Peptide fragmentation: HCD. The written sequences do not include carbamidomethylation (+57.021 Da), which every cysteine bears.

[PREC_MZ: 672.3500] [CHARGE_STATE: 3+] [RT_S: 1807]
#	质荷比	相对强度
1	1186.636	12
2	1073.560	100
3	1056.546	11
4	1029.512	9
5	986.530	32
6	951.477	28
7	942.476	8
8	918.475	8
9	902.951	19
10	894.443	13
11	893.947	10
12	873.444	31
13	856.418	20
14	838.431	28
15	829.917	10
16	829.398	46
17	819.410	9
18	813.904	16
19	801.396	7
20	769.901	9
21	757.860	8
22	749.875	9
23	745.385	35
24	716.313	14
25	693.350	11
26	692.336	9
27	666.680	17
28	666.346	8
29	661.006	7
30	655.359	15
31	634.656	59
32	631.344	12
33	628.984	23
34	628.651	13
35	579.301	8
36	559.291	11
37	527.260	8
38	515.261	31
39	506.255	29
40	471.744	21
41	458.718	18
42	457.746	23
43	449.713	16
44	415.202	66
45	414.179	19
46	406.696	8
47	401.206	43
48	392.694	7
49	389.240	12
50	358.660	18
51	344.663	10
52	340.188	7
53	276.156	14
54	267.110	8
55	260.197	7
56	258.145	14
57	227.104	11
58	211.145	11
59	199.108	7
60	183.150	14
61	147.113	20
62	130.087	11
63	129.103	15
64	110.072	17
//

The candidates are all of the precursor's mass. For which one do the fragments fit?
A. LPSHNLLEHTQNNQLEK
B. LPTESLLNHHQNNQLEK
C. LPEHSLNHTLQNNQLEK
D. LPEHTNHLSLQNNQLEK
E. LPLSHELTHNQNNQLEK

LPEHTNHLSLQNNQLEK, option D. How many b and y ions does each candidate match? 11 for A, 11 for B, 17 for C, 24 for D and 11 for E.

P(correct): 99%
Matched peaks:
| m/z | ion |
|---|---|
| 147.11 | y1 |
| 276.16 | y2 |
| 389.24 | y3 |
| 631.34 | y5 |
| 745.39 | y6 |
| 873.44 | y7 |
| 986.53 | y8 |
| 1073.56 | y9 |
| 1186.64 | y10 |
| 769.90 | y13++ |
| 838.43 | y14++ |
| 559.29 | y14+++ |
| 902.95 | y15++ |
| 951.48 | y16++ |
| 634.66 | y16+++ |
| 211.15 | b2 |
| 340.19 | b3 |
| 692.34 | b6 |
| 829.40 | b7 |
| 415.20 | b7++ |
| 942.48 | b8 |
| 471.74 | b8++ |
| 1029.51 | b9 |
| 515.26 | b9++ |
| 749.88 | b13++ |
| 813.90 | b14++ |
| 129.10 | y1-H2O |
| 130.09 | y1-NH3 |
| 258.15 | y2-H2O |
| 856.42 | y7-NH3 |
| 829.92 | y14-NH3++ |
| 893.95 | y15-H2O++ |
| 894.44 | y15-NH3++ |
| 506.26 | b9-H2O++ |
| 183.15 | a2 |
| 801.40 | a7 |
| 666.35 | precursor-H2O+++ |
| 666.68 | precursor-NH3+++ |
| 199.11 | int(PE-CO) |
| 227.10 | int(PE) |
| 267.11 | int(EH) |
| 716.31 | int(PEHTNH) |
| 110.07 | imm(H) |